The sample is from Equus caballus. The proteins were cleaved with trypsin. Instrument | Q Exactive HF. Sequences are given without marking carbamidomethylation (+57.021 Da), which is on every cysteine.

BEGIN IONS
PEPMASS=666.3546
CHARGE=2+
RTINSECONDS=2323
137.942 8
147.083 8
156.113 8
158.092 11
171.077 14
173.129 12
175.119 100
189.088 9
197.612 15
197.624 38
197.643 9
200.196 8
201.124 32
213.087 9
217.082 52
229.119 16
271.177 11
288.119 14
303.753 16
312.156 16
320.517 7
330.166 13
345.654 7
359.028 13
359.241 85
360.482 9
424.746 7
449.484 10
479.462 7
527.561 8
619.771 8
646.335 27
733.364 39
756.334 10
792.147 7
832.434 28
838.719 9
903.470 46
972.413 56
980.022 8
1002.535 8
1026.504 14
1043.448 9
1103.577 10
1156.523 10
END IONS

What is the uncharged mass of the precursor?
Mass (neutral) 1330.695 Da, computed as (m/z − 1.00728) × 2.

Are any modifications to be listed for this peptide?
Nope.

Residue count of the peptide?
It has 12 residues.

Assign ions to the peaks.
y1-NH3 at 158.092 | y1 at 175.119 | a2 at 201.124 | b2 at 229.119 | b3-H2O at 312.156 | b3 at 330.166 | y5 at 646.335 | y6 at 733.364 | y7 at 832.434 | y8 at 903.470 | y9 at 1002.535 | y10 at 1103.577

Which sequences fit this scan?
- VETVAVSPTICR	99%

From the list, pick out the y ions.
y1, y5, y6, y7, y8, y9 and y10.

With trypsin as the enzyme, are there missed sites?
None present.